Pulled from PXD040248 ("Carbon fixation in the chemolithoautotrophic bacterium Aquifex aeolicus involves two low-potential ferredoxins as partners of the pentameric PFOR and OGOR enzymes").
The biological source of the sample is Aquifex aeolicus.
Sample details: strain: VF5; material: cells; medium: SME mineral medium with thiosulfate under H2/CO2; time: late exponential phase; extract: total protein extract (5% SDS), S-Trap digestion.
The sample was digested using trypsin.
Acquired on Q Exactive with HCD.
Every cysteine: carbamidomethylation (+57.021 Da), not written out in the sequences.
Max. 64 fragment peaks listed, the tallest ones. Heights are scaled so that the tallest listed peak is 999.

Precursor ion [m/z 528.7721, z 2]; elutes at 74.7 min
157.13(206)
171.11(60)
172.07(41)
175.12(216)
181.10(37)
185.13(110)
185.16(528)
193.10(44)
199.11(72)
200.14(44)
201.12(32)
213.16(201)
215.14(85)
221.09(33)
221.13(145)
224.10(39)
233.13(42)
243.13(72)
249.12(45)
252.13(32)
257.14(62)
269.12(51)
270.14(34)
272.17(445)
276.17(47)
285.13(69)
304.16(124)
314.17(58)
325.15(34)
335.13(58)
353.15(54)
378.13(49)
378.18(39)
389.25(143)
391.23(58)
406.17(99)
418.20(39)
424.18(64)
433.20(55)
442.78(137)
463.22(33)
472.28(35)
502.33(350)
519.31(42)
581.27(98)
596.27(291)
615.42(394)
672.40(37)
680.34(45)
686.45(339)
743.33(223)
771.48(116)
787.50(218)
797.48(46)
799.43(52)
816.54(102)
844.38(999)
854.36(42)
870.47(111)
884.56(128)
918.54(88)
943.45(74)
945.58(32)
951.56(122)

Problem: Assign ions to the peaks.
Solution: [(175.12, "y1+"), (304.16, "y2+"), (433.20, "y3+"), (596.27, "y4+"), (743.33, "y5+"), (844.38, "y6+"), (943.45, "y7+"), (213.16, "b2+"), (463.22, "y7-H2O++"), (185.16, "a2+")]

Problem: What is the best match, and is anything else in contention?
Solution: LVTFYEER
Estimated confidence: 99%
Competing matches: none in contention
Looks chimeric with: NGPTAIILTR (2+, m/z 528.31): b2+ 172.07, b3+ 269.12, y2+ 276.17, y3+ 389.25, y4+ 502.33, y5+ 615.42, y6+ 686.45, y7+ 787.50, y8+ 884.56